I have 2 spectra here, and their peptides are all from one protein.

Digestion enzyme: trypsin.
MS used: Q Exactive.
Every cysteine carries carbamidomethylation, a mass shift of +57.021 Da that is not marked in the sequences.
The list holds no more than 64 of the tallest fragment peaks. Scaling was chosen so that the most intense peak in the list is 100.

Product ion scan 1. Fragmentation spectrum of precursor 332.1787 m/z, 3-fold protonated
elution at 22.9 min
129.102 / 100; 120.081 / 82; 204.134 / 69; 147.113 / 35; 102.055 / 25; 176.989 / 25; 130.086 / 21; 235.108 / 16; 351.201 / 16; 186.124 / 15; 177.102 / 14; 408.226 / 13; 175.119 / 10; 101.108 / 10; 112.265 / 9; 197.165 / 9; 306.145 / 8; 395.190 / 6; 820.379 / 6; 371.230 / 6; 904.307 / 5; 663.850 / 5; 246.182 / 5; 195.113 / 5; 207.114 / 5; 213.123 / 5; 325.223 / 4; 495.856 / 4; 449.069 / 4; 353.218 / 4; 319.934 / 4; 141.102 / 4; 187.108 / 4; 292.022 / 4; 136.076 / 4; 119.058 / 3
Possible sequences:
1) KIEESGFGK: near certain
Peak labels: 129.102 [y1-H2O]; 120.081 [imm F]; 204.134 [y2]; 147.113 [y1]; 102.055 [imm E]; 130.086 [y1-NH3]; 351.201 [y3]; 186.124 [y2-H2O]; 408.226 [y4]; 101.108 [a1]; 371.230 [b3]; 353.218 [b3-H2O]; 187.108 [y2-NH3]

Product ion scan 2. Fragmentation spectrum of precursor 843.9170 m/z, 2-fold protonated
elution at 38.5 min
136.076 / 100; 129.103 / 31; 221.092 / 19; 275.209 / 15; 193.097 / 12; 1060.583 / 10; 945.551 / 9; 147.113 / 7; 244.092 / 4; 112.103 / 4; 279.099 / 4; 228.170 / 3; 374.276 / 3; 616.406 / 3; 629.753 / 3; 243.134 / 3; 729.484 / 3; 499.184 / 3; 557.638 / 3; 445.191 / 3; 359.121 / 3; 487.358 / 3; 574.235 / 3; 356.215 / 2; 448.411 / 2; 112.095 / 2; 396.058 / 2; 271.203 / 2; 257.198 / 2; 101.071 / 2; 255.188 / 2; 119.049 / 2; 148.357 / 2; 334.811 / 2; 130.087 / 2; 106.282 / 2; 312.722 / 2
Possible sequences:
1) YGYDQDSELELVKK: near certain
Peak labels: 136.076 [imm Y]; 129.103 [y1-H2O]; 221.092 [b2]; 275.209 [y2]; 193.097 [a2]; 1060.583 [y9]; 945.551 [y8]; 147.113 [y1]; 244.092 [int(DQ)]; 279.099 [int(YD)]; 228.170 [int(VK)]; 374.276 [y3]; 616.406 [y5]; 243.134 [int(EL)]; 729.484 [y6]; 499.184 [b4]; 445.191 [int(DSEL)]; 359.121 [int(DQD)]; 487.358 [y4]; 356.215 [int(LEL)]; 257.198 [y2-H2O]; 101.071 [imm Q]; 130.087 [y1-NH3]

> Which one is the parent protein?
Formate--tetrahydrofolate ligase (fhs, S6A2T9, Treponema pedis).

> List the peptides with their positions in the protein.
YGYDQDSELELVKK (340-353), KIEESGFGK (433-441).

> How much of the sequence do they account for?
23 of 515 residues; coverage 4%.